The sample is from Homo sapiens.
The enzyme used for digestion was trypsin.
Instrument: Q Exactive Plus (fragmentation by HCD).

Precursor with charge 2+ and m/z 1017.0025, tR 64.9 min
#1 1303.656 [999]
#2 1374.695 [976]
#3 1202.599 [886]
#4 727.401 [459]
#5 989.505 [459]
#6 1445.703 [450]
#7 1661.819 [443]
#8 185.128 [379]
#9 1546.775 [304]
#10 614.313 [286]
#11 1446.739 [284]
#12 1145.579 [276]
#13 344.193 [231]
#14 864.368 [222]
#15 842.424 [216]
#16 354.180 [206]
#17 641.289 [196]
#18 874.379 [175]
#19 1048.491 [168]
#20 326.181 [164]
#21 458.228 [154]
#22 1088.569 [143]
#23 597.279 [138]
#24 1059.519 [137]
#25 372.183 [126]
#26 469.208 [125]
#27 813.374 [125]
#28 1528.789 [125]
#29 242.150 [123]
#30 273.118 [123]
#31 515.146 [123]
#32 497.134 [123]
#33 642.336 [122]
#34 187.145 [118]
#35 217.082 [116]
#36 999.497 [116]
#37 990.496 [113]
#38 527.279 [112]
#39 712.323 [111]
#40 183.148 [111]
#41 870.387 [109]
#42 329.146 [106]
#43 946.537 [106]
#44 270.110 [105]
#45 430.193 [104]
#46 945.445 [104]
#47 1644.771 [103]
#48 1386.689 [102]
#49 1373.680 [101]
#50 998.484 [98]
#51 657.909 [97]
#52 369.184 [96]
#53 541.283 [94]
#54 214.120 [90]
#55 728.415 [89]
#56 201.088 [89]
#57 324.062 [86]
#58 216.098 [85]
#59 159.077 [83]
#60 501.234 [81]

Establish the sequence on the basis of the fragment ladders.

Since the precursor at m/z 1017.0025 has charge 2+, its neutral mass is 2031.990 Da.

y series, read from the C-terminus, starting from water plus a proton (19.018):
y1 185.128: +166.110 = R(+10.01)
y 527.279: +342.151 = a stretch of undetermined residues
y 614.313: +87.034 = S
y 727.401: +113.088 = L/I
y 842.424: +115.023 = D
y 989.505: +147.081 = F
y 1088.569: +99.064 = V
y 1145.579: +57.010 = G
y 1202.599: +57.020 = G
y 1303.656: +101.057 = T
y 1374.695: +71.039 = A
y 1546.775: +172.080 = perhaps A + T (order unknown)
y 1661.819: +115.044 = D
From: last y ion; to: whole peptide (MH+); difference: 371.18 = a stretch of undetermined residues

b ladder (N-terminus first), start = proton (1.007):
b2 159.077: +158.070 = perhaps A + S, or G + T (order unknown)
b3 216.098: +57.021 = G
b4 273.118: +57.020 = G
b5 372.183: +99.065 = V

Partial sequence: [gap 158.070]GGVD[gap 172.080]ATGGVFDLS[gap 342.151]R(+10.01). Any L could be I.

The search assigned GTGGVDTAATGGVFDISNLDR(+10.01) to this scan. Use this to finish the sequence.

GT accounts for the 158.070 gap (calc. 158.069).
TA accounts for the 172.080 gap (calc. 172.085).
NLD accounts for the 342.151 gap (calc. 342.154).
Calculated mass 2031.974 Da; observed 2031.990 Da.

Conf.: fairly high
What each peak is:
  159.077 b2
  185.128 y1
  214.120 internal GGV
  216.098 b3
  217.082 internal DT
  273.118 b4
  329.146 internal GGVD
  344.193 a5
  354.180 b5-H2O
  372.183 b5
  430.193 internal DISN
  469.208 b6-H2O
  527.279 y4
  597.279 y5-NH3
  614.313 y5
  641.289 b8-H2O
  712.323 b9-H2O
  727.401 y6
  813.374 b10-H2O
  842.424 y7
  870.387 b11-H2O
  945.445 b12
  989.505 y8
  1088.569 y9
  1145.579 y10
  1202.599 y11
  1303.656 y12
  1374.695 y13
  1445.703 y14
  1528.789 y15-H2O
  1546.775 y15
  1644.771 y16-NH3
  1661.819 y16